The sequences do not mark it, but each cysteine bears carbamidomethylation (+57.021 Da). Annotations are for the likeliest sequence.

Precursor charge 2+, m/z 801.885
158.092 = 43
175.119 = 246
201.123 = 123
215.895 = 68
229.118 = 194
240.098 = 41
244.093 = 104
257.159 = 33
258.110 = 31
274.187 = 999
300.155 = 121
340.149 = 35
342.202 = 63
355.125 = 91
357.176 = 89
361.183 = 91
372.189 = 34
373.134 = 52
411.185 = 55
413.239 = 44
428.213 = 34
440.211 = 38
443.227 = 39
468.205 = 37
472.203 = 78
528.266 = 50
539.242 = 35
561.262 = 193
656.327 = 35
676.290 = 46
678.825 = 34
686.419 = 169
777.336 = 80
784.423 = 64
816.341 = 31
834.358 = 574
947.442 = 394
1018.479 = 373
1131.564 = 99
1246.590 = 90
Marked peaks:
158.092 → y1-17
175.119 → y1
201.123 → a2
229.118 → b2
240.098 → internal-EQ-18
244.093 → internal-QD
258.110 → internal-EQ
300.155 → internal-DLA
340.149 → b3-17
355.125 → internal-EQD-18
357.176 → b3
361.183 → y3
373.134 → internal-EQD
413.239 → internal-DLAL
428.213 → internal-QDLA
472.203 → b4
561.262 → y5
656.327 → b6
676.290 → y6
678.825 → y13-18(2+)
777.336 → y7
816.341 → y8-18
834.358 → y8
947.442 → y9
1018.479 → y10
1131.564 → y11
1246.590 → y12
Match: VEQDLALGTDAEGER 99%
Molecular formula: C65H107N19O28; Explained intensity: 67%; Bonds covered: 11 of 14; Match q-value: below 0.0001; From protein: Syntaxin binding protein 1 (EmuJ_000380500, A0A068Y2M2); Taxon: Echinococcus multilocularis; Neutral mass: 1601.755 Da; Stretches of unproven order: V1-E2, A11-E12, G13-E14

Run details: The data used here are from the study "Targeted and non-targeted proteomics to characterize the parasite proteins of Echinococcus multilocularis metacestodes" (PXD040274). The specimen is from Echinococcus multilocularis. Sample details: material: metacestode vesicle tissue; method: nanoLC C18, Q Exactive, data-dependent label-free. Protease for the digest: trypsin. Ions fragmented via HCD.